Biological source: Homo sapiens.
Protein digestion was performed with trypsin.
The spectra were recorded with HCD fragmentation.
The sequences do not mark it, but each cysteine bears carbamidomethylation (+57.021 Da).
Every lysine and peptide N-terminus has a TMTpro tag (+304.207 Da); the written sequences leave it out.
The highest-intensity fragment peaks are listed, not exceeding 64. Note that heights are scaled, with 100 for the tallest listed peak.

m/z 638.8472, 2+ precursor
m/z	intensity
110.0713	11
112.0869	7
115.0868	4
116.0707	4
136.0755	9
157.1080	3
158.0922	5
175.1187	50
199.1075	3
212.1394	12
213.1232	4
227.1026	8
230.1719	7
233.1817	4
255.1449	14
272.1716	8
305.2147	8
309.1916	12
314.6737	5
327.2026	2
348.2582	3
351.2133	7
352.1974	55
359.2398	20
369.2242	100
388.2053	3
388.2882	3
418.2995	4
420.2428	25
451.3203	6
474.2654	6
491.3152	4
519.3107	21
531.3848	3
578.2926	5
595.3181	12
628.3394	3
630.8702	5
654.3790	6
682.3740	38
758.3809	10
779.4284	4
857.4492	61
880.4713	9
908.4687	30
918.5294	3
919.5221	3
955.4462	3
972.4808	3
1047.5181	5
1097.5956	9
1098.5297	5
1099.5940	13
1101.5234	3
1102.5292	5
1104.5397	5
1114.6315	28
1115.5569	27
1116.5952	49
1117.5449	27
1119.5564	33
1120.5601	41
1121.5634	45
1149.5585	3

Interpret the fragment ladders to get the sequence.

Precursor at m/z 638.8472 and 2+, hence neutral mass 1275.680 Da.

The y series goes from the C-terminus, and its starting value is water plus a proton (19.018):
y1 175.1187: +156.1009 = R
y2 272.1716: +97.0529 = P
y3 369.2242: +97.0526 = P
y5 595.3181: +226.0939 = possibly E + P (order not shown)
y6 758.3809: +163.0628 = Y
y7 857.4492: +99.0683 = V
Gap from the last y ion to MH+: 419.24 = D with the terminal +304.21

b series | from N-terminus | start H+ (1.007):
b1 420.2428: +419.2355 = D with the terminal +304.21
b2 519.3107: +99.0679 = V
b3 682.3740: +163.0633 = Y
b4 779.4284: +97.0544 = P
b5 908.4687: +129.0403 = E
Subtract the last b ion from the whole peptide (MH+, less water): 350.21 = a gap of unknown composition

Match: DVYPEPPR, calculated mass 1275.678 Da.

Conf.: secure, 99%
Peak annotations: 112.0869 (R-NH3 immonium); 136.0755 (Y immonium); 157.1080 (y1-H2O); 158.0922 (y1-NH3); 175.1187 (y1); 199.1075 (int(PE-CO)); 227.1026 (int(PE)); 255.1449 (y2-NH3); 272.1716 (y2); 305.2147 (cleaved tag); 351.2133 (y3-H2O); 352.1974 (y3-NH3); 369.2242 (y3); 420.2428 (b1); 491.3152 (a2); 519.3107 (b2); 578.2926 (y5-NH3); 595.3181 (y5); 654.3790 (a3); 682.3740 (b3); 758.3809 (y6); 779.4284 (b4); 857.4492 (y7); 880.4713 (a5); 908.4687 (b5)